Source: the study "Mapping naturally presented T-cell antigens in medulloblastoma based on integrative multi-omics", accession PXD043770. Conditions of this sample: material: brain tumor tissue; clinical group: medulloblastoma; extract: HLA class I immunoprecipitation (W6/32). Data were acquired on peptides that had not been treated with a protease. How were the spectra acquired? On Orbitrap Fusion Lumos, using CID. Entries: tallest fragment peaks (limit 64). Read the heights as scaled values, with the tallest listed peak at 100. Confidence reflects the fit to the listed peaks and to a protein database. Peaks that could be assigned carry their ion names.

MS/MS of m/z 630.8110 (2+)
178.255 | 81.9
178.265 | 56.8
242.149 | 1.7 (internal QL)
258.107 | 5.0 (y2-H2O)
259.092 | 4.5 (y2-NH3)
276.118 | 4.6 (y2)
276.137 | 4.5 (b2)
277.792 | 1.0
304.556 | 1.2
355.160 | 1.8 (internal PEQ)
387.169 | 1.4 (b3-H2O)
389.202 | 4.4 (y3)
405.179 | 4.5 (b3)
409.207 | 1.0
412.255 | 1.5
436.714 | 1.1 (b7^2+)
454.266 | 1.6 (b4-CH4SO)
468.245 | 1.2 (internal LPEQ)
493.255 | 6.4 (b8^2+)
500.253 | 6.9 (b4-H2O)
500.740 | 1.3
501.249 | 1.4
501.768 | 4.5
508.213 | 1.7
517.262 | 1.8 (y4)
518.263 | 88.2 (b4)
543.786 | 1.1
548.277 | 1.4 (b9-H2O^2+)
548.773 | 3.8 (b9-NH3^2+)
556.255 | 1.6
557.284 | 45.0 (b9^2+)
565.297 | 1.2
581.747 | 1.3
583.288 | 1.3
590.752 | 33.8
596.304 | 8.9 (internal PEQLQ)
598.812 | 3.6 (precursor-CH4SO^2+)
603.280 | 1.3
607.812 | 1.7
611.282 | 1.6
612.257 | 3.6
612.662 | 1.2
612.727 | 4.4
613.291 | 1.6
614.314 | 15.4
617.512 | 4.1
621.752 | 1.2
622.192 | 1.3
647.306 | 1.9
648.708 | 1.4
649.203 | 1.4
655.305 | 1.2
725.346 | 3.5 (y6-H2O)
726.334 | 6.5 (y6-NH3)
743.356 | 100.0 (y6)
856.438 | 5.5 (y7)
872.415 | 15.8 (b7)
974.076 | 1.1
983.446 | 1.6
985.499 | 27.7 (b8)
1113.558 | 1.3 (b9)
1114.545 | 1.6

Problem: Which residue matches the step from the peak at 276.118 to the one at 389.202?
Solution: It works out to 113.084, which fits leucine or isoleucine (L/I) (residue mass 113.084).

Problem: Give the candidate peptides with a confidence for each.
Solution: M[Oxidation]KELPEQLQE
Match confidence: 0.98

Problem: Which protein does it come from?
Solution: Scaffold attachment factor B1 (SAFB, Q15424), residues 171 to 180.

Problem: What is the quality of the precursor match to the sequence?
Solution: The error is +0.5 ppm, given a calculated m/z of 630.8107.